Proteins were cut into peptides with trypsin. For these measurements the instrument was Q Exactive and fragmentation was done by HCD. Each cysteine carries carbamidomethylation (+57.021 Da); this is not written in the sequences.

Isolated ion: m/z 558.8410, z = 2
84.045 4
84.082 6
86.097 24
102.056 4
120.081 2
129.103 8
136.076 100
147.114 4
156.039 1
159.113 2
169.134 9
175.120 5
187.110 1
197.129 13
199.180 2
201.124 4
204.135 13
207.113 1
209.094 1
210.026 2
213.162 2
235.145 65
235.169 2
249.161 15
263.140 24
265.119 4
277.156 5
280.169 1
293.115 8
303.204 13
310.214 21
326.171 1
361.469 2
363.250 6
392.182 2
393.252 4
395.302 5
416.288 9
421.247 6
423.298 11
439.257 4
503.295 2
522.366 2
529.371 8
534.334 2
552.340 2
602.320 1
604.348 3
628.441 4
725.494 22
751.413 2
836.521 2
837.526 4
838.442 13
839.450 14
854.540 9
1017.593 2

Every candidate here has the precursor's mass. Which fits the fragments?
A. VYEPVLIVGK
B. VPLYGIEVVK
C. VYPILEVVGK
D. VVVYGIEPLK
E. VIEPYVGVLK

Best fit: A
Counting the matched b and y ions gives 12 for A, 4 for B, 6 for C, 2 for D and 6 for E.

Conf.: secure
Fragment ions:
immonium Y	136.076
a2	235.145
b2	263.140
immonium L/I	86.097
y7	725.494
int(PVL)	310.214
int(PV)	197.129
y2	204.135
y3	303.204
int(PVLI)	423.298
int(PV-CO)	169.134
y8	854.540
y4	416.288
y1-H2O	129.103
y5	529.371
int(YE)	293.115
y7^2	363.250
immonium K-NH3	84.082
immonium E	102.056
immonium E-H2O	84.045
y1	147.114
int(YE-CO)	265.119
y6	628.441
int(EPVL)	439.257
int(VL)	213.162
int(PVLIV)	522.366
y9	1017.593
y8-H2O	836.521
b3	392.182
int(EPV)	326.171
y2-NH3	187.110